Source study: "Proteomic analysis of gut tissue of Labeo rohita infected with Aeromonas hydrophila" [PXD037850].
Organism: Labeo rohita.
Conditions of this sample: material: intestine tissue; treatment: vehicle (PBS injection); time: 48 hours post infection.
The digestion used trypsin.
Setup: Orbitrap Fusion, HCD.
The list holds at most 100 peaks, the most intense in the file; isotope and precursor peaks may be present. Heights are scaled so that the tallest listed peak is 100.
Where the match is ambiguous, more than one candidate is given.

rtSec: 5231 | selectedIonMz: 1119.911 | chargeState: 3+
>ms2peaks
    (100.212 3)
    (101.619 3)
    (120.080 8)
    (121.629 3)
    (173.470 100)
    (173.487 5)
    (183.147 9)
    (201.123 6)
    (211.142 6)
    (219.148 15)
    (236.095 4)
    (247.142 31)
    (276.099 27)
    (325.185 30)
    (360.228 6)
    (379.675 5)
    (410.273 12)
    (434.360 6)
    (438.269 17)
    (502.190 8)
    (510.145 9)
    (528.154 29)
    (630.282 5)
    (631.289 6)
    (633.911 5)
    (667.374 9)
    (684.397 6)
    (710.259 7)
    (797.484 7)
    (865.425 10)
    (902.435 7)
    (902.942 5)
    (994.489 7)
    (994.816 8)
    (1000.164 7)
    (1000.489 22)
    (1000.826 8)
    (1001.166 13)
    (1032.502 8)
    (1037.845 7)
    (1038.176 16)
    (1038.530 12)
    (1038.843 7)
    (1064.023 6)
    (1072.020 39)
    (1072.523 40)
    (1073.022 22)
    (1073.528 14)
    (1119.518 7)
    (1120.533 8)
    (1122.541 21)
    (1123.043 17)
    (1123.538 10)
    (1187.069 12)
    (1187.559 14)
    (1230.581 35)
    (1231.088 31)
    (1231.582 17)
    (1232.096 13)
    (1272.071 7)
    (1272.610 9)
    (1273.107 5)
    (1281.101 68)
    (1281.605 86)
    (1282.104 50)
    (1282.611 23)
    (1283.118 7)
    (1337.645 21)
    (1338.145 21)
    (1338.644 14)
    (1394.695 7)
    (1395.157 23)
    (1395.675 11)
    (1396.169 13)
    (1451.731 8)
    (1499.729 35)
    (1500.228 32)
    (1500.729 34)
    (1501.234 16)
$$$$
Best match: FVLPLNITSETPLEQNLNTRPDSTATAVC(+57.02)R
How sure: 90%
Chemical formula: C144H237N41O49S
Calculated mass: 3356.7035 Da
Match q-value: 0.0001
From protein: Carotenoid-cleaving dioxygenase, mitochondrial (H4Q32_002964, A0ABQ8MPE0)
Position in protein: 557-586
Measured neutral mass: 3356.711 Da
Assigned peaks: 120.080: immonium F | 183.147: internal LP-CO | 211.142: internal LP | 219.148: a2 | 247.142: b2 | 325.185: internal PLN | 360.228: b3 | 438.269: internal LPLN | 667.374: b6-NH3 | 684.397: b6 | 797.484: b7 | 865.425: y8 | 902.435: y16^2 | 902.942: y16^2 isotope | 1000.164: y27^3 | 1072.020: y19^2 | 1072.523: y19^2 isotope | 1073.022: y19^2 2nd isotope | 1073.528: y19^2 3rd isotope | 1122.541: y20^2 | 1123.043: y20^2 isotope | 1123.538: y20^2 2nd isotope | 1187.069: y21^2 | 1230.581: y22^2 | 1231.088: y22^2 isotope | 1231.582: y22^2 2nd isotope | 1272.610: y23-NH3^2 | 1273.107: y23-NH3^2 isotope | 1281.101: y23^2 | 1281.605: y23^2 isotope | 1282.104: y23^2 2nd isotope | 1282.611: y23^2 3rd isotope | 1337.645: y24^2 | 1338.145: y24^2 isotope | 1338.644: y24^2 2nd isotope | 1499.729: y27^2 | 1500.228: y27^2 isotope | 1500.729: y27^2 2nd isotope | 1501.234: y27^2 3rd isotope